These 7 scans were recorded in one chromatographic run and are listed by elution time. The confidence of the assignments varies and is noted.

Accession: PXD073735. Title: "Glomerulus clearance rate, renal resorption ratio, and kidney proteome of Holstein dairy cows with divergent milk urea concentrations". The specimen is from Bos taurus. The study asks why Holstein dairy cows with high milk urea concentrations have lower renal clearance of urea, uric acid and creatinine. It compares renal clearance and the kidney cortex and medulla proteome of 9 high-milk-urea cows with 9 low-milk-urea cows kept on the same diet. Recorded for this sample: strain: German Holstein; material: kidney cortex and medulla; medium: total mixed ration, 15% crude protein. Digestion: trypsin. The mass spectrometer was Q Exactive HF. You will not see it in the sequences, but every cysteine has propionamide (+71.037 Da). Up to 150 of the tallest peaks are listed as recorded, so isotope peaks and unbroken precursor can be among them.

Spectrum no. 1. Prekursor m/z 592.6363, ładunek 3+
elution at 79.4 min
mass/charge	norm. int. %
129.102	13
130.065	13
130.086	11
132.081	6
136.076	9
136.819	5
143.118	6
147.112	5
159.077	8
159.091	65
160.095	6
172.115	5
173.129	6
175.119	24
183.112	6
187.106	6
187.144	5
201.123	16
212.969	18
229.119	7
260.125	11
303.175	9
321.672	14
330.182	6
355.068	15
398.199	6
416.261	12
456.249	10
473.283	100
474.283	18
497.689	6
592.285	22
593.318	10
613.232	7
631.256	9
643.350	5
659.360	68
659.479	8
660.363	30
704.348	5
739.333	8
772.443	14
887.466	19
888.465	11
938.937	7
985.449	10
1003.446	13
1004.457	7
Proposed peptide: TGTLTEDGLDLWGIQR picked at isotope +1
ID confidence: secure
Formula: C77H123N21O27; Calculated monoisotopic mass: 1773.8897 Da; Share of listed intensity explained: 68%; Protein match: Polyamine-transporting ATPase 13A3 (ATP13A3, E1BG26)
Peak assignments: 175.119 y1, 303.175 y2, 416.261 y3, 473.283 y4, 659.360 y5, 330.182 y5(2+), 772.443 y6, 887.466 y7, 159.077 b2, 260.125 b3, 1003.446 b10, 321.672 y5-NH3(2+), 456.249 b5-H2O, 985.449 b10-H2O, 201.123 internal LD-CO, 229.119 internal LD, 159.091 imm. W, 160.095 imm. W 13C, 474.283 y4 13C, 660.363 y5 13C, 888.465 y7 13C, 1004.457 b10 13C

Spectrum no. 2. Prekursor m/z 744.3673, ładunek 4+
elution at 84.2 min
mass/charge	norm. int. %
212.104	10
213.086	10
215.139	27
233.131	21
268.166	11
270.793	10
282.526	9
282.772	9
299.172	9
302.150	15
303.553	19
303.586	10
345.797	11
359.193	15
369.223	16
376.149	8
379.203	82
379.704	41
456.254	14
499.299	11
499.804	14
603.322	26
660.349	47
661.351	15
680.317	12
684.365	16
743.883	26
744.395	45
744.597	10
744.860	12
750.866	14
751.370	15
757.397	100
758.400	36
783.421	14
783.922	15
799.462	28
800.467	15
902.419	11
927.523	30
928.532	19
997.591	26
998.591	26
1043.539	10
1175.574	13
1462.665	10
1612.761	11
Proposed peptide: YAEQLLQEYVQHQGDPFGLPGFSPPR picked at isotope +1
ID confidence: uncertain
Peak assignments: 369.223 y3, 456.254 y4, 603.322 y5, 660.349 y6, 757.397 y7, 379.203 y7(2+), 1612.761 b13-H2O, 213.086 internal DP, 268.166 internal GLP, 302.150 internal PFG, 379.704 y7(2+) 13C, 661.351 y6 13C, 758.400 y7 13C

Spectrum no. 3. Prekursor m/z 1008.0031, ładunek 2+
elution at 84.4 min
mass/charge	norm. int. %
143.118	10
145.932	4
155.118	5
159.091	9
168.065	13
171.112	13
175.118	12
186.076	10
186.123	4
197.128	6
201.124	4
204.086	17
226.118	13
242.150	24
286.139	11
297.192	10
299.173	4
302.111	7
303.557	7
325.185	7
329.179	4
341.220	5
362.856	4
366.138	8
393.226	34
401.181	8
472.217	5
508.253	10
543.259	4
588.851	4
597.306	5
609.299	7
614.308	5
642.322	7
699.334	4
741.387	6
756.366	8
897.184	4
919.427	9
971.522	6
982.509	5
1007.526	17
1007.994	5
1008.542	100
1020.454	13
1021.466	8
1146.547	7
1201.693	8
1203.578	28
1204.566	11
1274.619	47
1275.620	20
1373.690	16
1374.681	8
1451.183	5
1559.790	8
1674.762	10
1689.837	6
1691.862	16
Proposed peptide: GIAVDWVAGNLYFTN[Deamidated]AFR
ID confidence: secure
Formula: C95H135N23O26; Calculated monoisotopic mass: 2013.9949 Da; Share of listed intensity explained: 47%; Protein match: Low-density lipoprotein receptor-related protein 2 (LRP2, F1N6H1)
Peak assignments: 175.118 y1, 393.226 y3, 508.253 y4, 609.299 y5, 756.366 y6, 919.427 y7, 1146.547 y9, 1203.578 y10, 1274.619 y11, 1373.690 y12, 1559.790 y13, 1674.762 y14, 171.112 b2, 242.150 b3, 341.220 b4, 642.322 b6, 741.387 b7, 143.118 a2, 286.139 internal AVD, 302.111 internal DW, 401.181 internal VDW, 472.217 internal AVDW, 159.091 imm. W, 1275.620 y11 13C

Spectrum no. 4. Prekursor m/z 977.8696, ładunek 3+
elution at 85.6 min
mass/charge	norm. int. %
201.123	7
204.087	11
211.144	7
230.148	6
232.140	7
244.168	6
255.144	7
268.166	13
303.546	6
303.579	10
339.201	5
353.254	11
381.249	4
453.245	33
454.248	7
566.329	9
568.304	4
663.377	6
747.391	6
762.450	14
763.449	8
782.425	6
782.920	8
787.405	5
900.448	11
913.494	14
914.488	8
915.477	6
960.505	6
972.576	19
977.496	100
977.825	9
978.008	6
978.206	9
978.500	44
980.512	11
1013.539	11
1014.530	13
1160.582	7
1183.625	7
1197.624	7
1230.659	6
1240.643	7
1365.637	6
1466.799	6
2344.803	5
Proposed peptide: LPGISETAMIFAGVDVTKEPIPVLPTVH
ID confidence: probable
Formula: C135H219N31O39S; Calculated monoisotopic mass: 2930.5827 Da; Share of listed intensity explained: 35%; Protein match: Succinate dehydrogenase [ubiquinone] flavoprotein subunit, mitochondrial (SDHA, P31039)
Peak assignments: 255.144 y2, 453.245 y4, 566.329 y5, 762.450 y7, 972.576 y9, 211.144 b2, 268.166 b3, 381.249 b4, 900.448 b9, 1013.539 b10, 980.512 b19(2+), 1183.625 b23(2+), 353.254 a4, 201.123 internal IS, 230.148 internal TK, 454.248 y4 13C, 763.449 y7 13C

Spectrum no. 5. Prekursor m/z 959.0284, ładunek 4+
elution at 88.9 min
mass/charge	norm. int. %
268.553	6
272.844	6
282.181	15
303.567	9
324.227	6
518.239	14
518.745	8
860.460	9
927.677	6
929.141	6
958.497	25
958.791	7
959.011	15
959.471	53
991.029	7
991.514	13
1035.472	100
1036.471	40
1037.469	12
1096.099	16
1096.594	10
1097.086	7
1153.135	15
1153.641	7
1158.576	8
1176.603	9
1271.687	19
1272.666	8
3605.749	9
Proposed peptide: IPSDLLDKEFLPILQEEPLLPLALVPFTEEEQR picked at isotope +1
ID confidence: uncertain
Peak assignments: 1035.472 y8, 518.239 y8(2+), 1271.687 b11, 991.029 b17(2+), 1096.099 b19(2+), 282.181 internal PLA, 324.227 internal LPI, 518.745 y8(2+) 13C, 1036.471 y8 13C, 1037.469 y8 13C2, 1096.594 b19(2+) 13C

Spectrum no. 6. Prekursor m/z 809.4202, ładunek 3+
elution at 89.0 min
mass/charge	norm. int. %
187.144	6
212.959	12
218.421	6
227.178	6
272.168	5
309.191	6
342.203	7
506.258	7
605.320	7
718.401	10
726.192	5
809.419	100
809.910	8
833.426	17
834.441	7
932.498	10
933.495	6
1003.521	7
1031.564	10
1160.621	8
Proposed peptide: EFYNLDGLSLLEVVDLVETTR picked at isotope +1
ID confidence: probable
Other possibilities: EFYN[Deamidated]LDGLSLLEVVDLVETTR (outside chance)
Formula: C109H173N25O37; Calculated monoisotopic mass: 2424.2424 Da; Share of listed intensity explained: 30%; Protein match: Cytoplasmic dynein 2 heavy chain 1 (DYNC2H1, A0AAA9TWT4)
Peak assignments, taking the likeliest candidate: 506.258 y4, 605.320 y5, 718.401 y6, 833.426 y7, 932.498 y8, 1031.564 y9, 1160.621 y10, 933.495 y8 13C

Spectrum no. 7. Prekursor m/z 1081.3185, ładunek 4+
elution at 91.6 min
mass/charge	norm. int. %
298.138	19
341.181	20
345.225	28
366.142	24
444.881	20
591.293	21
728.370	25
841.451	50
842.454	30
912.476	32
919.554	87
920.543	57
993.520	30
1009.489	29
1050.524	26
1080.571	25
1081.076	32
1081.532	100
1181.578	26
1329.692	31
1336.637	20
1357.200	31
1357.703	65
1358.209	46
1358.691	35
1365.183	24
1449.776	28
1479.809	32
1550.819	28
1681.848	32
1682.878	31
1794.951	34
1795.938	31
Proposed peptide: LISM[Oxidation]AYGQIGMIQALGGFFTYFVIMAENGFLPNHLLGIR picked at isotope +3
ID confidence: favoured
Other possibilities: LISMAYGQIGM[Oxidation]IQALGGFFTYFVIMAENGFLPNHLLGIR picked at isotope +3 (outside chance)
Protein match: Sodium/potassium-transporting ATPase subunit alpha-1 (ATP1A1, Q08DA1)
Peak assignments, taking the likeliest candidate: 345.225 y3, 919.554 y8, 1479.809 y13, 1550.819 y14, 841.451 y15(2+), 1794.951 y16, 1357.200 y24(2+), 993.520 b9, 1050.524 b10, 1181.578 b11, 1357.703 y24(2+) 13C, 1358.209 y24(2+) 13C2